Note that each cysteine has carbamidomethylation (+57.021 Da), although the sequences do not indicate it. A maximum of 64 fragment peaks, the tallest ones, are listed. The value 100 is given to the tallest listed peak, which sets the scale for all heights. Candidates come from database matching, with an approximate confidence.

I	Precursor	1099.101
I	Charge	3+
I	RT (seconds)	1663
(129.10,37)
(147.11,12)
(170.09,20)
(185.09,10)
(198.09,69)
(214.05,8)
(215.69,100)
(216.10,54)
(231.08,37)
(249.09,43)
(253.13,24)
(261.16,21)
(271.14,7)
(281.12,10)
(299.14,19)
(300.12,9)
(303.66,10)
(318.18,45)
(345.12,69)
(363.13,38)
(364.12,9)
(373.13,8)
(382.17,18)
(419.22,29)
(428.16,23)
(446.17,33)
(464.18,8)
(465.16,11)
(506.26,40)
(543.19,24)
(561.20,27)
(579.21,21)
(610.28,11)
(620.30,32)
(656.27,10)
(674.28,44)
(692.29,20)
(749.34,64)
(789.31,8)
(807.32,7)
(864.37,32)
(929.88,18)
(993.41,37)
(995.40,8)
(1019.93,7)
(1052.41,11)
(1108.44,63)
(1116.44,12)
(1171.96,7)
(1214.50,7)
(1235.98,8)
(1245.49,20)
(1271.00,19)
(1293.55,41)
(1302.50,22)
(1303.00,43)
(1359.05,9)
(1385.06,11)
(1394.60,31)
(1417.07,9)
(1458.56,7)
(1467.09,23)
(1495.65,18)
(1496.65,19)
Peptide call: GGTM(+15.99)TDLDEQEDESM(+15.99)ETTGKDEDENSTGNK (prob. 0.99)
Modifications: oxidation on M4 and oxidation on M15
Monoisotopic mass: 3294.2784 Da
Explained intensity: 76%
Cleavages seen: 21 of 29
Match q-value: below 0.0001
Residues the ladder does not order: G1-T3, E9-Q10, E11-E13, S14-E16, G19-K20
Assignments: 147.11 -> y1, 261.16 -> y2, 318.18 -> y3, 419.22 -> y4, 506.26 -> y5, 620.30 -> y6, 749.34 -> y7, 864.37 -> y8, 993.41 -> y9, 1108.44 -> y10, 1293.55 -> y12, 1394.60 -> y13, 1495.65 -> y14, 929.88 -> y17 2+, 1116.44 -> y20 2+, 1302.50 -> y23 2+, 1359.05 -> y24 2+, 1467.09 -> y26 2+, 216.10 -> b3, 363.13 -> b4, 464.18 -> b5, 579.21 -> b6, 692.29 -> b7, 807.32 -> b8, 129.10 -> y1-H2O, 1171.96 -> y21-NH3 2+, 1235.98 -> y22-H2O 2+, 1458.56 -> y26-NH3 2+, 198.09 -> b3-H2O, 299.14 -> b4-CH4SO, 345.12 -> b4-H2O, 446.17 -> b5-H2O, 561.20 -> b6-H2O, 674.28 -> b7-H2O, 789.31 -> b8-H2O, 231.08 -> internal TM(+15.99)-H2O, 249.09 -> internal TM(+15.99), 364.12 -> internal M(+15.99)TD, 373.13 -> internal DEQ, 465.16 -> internal TM(+15.99)TD, 1303.00 -> y23 2+ isotope, 1496.65 -> y14 isotope

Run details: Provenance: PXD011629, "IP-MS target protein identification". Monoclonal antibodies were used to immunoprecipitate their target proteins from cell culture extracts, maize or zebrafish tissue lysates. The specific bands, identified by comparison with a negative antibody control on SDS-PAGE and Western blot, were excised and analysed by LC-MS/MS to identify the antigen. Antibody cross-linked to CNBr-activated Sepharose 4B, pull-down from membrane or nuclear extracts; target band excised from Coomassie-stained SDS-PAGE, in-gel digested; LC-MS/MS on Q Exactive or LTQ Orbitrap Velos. Experimental condition: material: SDS-PAGE gel band of immunoprecipitate; treatment: immunoprecipitation with monoclonal antibody; extract: antibody pull-down, in-gel digest. Enzyme: trypsin. The fragmentation method was HCD.